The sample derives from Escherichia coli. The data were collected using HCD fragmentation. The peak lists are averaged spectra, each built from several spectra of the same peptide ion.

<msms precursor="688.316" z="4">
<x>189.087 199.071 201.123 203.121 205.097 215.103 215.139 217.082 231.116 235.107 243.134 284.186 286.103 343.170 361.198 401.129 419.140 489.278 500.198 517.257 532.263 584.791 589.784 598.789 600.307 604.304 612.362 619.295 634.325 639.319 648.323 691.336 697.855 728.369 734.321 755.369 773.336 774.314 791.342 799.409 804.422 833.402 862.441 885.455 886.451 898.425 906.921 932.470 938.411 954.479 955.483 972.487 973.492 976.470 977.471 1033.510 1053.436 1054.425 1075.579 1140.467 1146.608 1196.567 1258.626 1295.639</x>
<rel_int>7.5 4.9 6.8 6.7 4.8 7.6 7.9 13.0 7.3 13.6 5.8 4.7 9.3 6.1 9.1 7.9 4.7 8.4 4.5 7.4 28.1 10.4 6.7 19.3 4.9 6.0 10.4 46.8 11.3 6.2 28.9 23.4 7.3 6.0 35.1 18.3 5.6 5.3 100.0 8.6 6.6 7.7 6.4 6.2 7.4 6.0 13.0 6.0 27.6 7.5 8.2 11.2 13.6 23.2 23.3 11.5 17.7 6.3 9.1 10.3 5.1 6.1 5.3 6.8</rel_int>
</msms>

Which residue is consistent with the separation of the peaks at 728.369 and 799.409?
Observed 71.040, residue mass 71.037, matched to alanine (A).

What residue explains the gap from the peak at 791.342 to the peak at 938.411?
With a residue mass of 147.068, phenylalanine (F) matches the gap of 147.069.

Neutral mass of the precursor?
The value is 2749.235 Da, the product of (m/z − 1.00728) and 4.

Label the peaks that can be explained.
361.198	y2
532.263	y4
619.295	y5
734.321	y6
791.342	y7
938.411	y8
1053.436	y9
1140.467	y10
343.170	b3
600.307	b5
728.369	b7
799.409	b8
1033.510	b10
517.257	b10^2+
1196.567	b11
598.789	b11^2+
1295.639	b12
648.323	b12^2+
697.855	b13^2+
755.369	b14^2+
906.921	b17^2+
773.336	y7-H2O
774.314	y7-NH3
639.319	b6-H2O
589.784	b11-H2O^2+
189.087	int(TS)
199.071	int(DT-H2O)
205.097	int(FG)
215.103	int(VD)
217.082	int(DT)
235.107	int(SF)
419.140	int(DTSD)
1054.425	y9 isotope

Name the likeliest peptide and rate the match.
RADKEGAASFYVVDTSDFGN(deam)SGNWR
Assignment confidence: 99%

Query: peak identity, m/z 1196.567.
The identity of the m/z 1196.567 peak is b11: the first 11 residues (RADKEGAASFY), charge 1+.

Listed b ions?
b3, b5, b7, b8, b10, b11, b12, b13, b14 and b17.